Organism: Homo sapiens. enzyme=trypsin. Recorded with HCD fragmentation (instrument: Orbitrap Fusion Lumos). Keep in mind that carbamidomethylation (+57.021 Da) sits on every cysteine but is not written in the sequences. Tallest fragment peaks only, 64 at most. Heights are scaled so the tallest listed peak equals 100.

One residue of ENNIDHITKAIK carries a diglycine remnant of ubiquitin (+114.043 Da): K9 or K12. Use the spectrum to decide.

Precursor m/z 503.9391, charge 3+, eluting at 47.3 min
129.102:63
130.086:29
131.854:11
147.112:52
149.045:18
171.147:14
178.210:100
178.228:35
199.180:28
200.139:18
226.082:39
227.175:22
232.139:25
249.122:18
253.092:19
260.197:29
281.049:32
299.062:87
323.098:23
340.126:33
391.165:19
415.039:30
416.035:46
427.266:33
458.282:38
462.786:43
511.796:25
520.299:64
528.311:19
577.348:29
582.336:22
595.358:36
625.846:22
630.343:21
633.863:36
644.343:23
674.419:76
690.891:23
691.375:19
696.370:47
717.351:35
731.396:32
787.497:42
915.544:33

Position of the modification: K9. Written out: ENNIDHITK[+114.0429]AIK. When tested against y(1) at 147.112 and y(2) at 260.197, the placement at K9 holds and the placement at K12 does not.

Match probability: 99%
Peak identities: 129.102 (y(1)-H2O) | 130.086 (y(1)-NH3) | 147.112 (y(1)) | 226.082 (b(2)-H2O) | 260.197 (y(2)) | 340.126 (b(3)-H2O) | 427.266 (int(K[+114.0429]AI)) | 462.786 (y(7)++) | 520.299 (y(8)++) | 633.863 (y(10)++) | 674.419 (y(5)) | 690.891 (y(11)++) | 787.497 (y(6))